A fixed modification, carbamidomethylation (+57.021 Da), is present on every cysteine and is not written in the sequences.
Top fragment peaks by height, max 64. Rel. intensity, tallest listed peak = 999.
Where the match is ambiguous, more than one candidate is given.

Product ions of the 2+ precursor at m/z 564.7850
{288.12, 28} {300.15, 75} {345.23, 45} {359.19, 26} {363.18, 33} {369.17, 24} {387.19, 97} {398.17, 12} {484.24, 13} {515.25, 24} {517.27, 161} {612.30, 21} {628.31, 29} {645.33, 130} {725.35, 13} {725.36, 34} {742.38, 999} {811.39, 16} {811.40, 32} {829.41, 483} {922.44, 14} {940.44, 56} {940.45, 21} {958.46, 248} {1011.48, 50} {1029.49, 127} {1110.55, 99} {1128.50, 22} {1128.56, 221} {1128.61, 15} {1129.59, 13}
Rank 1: VAESPQGDAVR
Confidence in the match: 99%
Modified residues: none; Chemical formula: C46H77N15O18; Calculated mass: 1127.5571 Da; Precursor mass error: -1.5 ppm; Backbone bonds with an ion: 6 of 10; Species: Akkermansia muciniphila; Neutral mass: 1127.555 Da; Order taken from the database: G7-R11
Annotation: internal AES = 288.12, b_3 = 300.15, a_4 = 359.19, y_7-NH3++ = 363.18, b_4-H2O = 369.17, b_4 = 387.19, b_5 = 484.24, y_10++ = 515.25, y_5 = 517.27, b_6 = 612.30, y_6-NH3 = 628.31, y_6 = 645.33, y_7-NH3 = 725.36, y_7 = 742.38, y_8-H2O = 811.40, y_8 = 829.41, y_9-H2O = 940.45, y_9 = 958.46, y_10-H2O = 1011.48, y_10 = 1029.49, precursor = 1128.56

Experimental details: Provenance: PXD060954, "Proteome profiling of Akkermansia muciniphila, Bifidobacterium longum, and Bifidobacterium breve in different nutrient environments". Taxon: Akkermansia muciniphila ATCC BAA-835. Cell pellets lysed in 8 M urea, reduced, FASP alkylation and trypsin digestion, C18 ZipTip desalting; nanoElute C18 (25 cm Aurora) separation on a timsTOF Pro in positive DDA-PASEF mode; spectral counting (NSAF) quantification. Sample details: strain: ATCC BAA-835; treatment: monoculture; medium: BHI base medium; material: cell pellet; time: 24 h. The proteins underwent trypsin digestion. Measured on timsTOF Pro.